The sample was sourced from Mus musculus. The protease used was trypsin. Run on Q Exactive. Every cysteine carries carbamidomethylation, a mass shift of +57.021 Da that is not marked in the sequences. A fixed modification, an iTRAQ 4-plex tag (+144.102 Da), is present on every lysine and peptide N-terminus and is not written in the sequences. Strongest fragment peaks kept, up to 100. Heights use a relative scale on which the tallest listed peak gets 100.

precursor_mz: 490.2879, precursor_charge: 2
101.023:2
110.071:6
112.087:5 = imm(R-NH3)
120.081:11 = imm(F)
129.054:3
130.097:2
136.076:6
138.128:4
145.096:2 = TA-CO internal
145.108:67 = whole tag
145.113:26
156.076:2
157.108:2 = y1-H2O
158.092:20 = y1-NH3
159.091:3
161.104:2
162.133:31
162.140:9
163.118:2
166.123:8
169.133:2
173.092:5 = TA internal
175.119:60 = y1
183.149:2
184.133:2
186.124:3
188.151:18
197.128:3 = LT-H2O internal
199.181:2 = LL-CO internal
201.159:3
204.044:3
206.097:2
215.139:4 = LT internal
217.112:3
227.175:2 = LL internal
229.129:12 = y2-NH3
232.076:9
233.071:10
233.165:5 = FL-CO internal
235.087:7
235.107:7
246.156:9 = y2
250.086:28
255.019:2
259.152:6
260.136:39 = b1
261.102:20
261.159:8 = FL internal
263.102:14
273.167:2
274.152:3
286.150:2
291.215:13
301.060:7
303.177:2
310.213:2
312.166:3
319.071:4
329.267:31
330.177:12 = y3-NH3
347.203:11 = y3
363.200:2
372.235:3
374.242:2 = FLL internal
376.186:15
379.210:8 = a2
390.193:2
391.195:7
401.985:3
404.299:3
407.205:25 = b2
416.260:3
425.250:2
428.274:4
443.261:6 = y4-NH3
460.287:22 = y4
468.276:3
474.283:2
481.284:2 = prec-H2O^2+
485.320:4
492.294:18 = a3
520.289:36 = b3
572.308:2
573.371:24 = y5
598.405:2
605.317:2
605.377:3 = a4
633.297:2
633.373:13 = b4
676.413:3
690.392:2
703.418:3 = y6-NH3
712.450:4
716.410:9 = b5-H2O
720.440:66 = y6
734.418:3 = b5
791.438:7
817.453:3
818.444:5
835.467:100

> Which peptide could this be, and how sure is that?
DFLLTAR - confident, 99%